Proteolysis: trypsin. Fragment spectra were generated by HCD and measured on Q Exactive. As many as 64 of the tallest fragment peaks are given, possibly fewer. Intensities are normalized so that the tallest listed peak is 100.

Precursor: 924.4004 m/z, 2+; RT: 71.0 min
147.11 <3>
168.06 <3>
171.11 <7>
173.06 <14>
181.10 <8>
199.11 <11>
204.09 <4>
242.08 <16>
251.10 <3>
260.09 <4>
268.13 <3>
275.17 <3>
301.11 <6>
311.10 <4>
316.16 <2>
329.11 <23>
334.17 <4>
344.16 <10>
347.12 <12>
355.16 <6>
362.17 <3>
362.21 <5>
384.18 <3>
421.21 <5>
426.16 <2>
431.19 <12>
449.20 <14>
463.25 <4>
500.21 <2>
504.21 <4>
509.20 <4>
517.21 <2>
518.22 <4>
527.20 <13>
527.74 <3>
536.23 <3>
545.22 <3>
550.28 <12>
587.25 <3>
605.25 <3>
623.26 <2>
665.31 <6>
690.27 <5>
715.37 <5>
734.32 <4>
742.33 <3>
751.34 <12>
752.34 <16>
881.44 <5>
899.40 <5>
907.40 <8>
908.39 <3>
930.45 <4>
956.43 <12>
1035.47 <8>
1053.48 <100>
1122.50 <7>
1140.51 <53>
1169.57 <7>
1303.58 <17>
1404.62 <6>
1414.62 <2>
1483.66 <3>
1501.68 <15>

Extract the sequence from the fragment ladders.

The precursor ion at m/z 924.4004 carries charge 2+, so its neutral mass is 1846.786 Da.

Reading the y ions from the C-terminus, with water plus a proton (19.018) as the start:
y1 147.11: +128.09 = K
y(n) 275.17: +128.06 = a gap (could be Q, or A + G, in either order)
y(n) 463.25: +188.08 = a gap (could be G + M, or S + T, in either order)
y(n) 550.28: +87.03 = S
y(n) 665.31: +115.03 = D
y(n) 752.34: +87.03 = S
y(n) 899.40: +147.06 = F
y(n) 956.43: +57.03 = G
y(n) 1053.48: +97.05 = P
y(n) 1140.51: +87.03 = S
y(n) 1303.58: +163.07 = Y
y(n) 1404.62: +101.04 = T
y(n) 1501.68: +97.06 = P
Last y ion to MH+: 346.11 = a gap (residues unknown)

We read the b series from the N-terminus, starting from a proton (1.007):
b(n) 173.06: +172.05 = a gap (could be D + G, in either order)
b(n) 260.09: +87.03 = S
b(n) 347.12: +87.03 = S
b(n) 545.22: +198.10 = a gap (could be P + T, in either order)

Combined: [172.05]SSPTYSPGFSDS[188.08][128.06]K. These steps give only the mass of each gap.

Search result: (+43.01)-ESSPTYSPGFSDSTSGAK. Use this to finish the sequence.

172.05 = (+43.01)-E (calculated 172.048)
188.08 = TS (calculated 188.080)
128.06 = GA (calculated 128.059)
The whole peptide comes to 1846.786 Da, against 1846.786 measured.

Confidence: 0.90
Assignments: 147.11 y1; 275.17 y3; 463.25 y5; 550.28 y6; 665.31 y7; 752.34 y8; 899.40 y9; 956.43 y10; 1053.48 y11; 1140.51 y12; 1303.58 y13; 1404.62 y14; 1501.68 y15; 751.34 y15 2+; 173.06 b1; 260.09 b2; 347.12 b3; 545.22 b5; 1035.47 y11-H2O; 1122.50 y12-H2O; 1483.66 y15-H2O; 742.33 y15-H2O 2+; 242.08 b2-H2O; 329.11 b3-H2O; 426.16 b4-H2O; 690.27 b6-H2O; 171.11 int. PT-CO; 181.10 int. PT-H2O; 199.11 int. PT; 251.10 int. YS; 344.16 int. PTY-H2O; 362.17 int. PTY; 449.20 int. SPTY; 504.21 int. PGFSD